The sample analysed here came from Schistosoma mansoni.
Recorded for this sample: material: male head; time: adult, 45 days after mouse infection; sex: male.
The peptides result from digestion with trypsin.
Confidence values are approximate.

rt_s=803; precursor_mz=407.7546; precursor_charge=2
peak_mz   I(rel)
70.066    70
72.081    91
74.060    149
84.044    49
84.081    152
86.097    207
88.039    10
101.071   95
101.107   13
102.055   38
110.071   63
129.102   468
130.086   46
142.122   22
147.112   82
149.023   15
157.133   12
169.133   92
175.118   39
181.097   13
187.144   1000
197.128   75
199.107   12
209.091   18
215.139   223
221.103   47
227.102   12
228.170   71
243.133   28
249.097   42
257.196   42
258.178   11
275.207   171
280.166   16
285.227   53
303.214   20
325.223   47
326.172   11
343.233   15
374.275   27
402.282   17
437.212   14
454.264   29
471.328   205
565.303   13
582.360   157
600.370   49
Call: TLEPVKK - secure
PTMs: none | Formula: C37H67N9O11 | Calculated mass: 813.4960 Da | Intensity explained: 86% | Cleavages seen: 5 of 6 | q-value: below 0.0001
Annotated peaks:
187.144 a2
129.102 y1-H2O
215.139 b2
86.097 L/I immonium
471.328 y4
275.207 y2
582.360 y5-H2O
84.081 K-NH3 immonium
74.060 a1
72.081 V immonium
147.112 y1
197.128 b2-H2O
228.170 internal VK
70.066 P immonium
84.044 E-H2O immonium
600.370 y5
325.223 internal PVK
130.086 y1-NH3
257.196 y2-H2O
102.055 E immonium
454.264 internal EPVK
243.133 internal LE
374.275 y3
209.091 internal EP-H2O
101.107 K immonium
199.107 internal EP-CO
227.102 internal EP
326.172 b3-H2O
258.178 y2-NH3